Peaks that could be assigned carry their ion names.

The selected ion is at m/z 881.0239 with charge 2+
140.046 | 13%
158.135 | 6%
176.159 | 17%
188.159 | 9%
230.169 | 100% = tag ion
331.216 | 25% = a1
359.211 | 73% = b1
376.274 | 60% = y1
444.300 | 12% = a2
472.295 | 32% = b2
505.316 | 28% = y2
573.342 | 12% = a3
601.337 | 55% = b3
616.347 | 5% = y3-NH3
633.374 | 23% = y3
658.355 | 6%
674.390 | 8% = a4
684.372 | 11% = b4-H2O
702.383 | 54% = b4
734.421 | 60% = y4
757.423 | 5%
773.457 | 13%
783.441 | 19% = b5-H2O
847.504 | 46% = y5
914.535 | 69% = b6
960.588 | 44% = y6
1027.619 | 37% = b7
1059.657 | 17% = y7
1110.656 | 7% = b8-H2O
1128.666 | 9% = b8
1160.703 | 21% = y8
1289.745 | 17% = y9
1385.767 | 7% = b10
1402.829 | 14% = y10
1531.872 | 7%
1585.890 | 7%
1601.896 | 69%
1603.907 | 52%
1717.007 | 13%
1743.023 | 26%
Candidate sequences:
1. [+229.1629]-ELETVIITQEK[+229.1629] (almost certain)
Calculated monoisotopic mass: 1760.0337 Da; Precursor error: -0.3 ppm; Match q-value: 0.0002; Protein match: Spectrin beta chain (NEMVEDRAFT_v1g165235, A7S1C0); Protein positions: 1378-1388; Precursor neutral mass: 1760.033 Da; Stretches of unproven order: none

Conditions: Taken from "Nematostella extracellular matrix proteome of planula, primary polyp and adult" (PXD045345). This one is from Nematostella vectensis. Sample conditions: material: decellularized mesoglea (extracellular matrix). Protease used: trypsin. Mass spectrometer used: Q Exactive.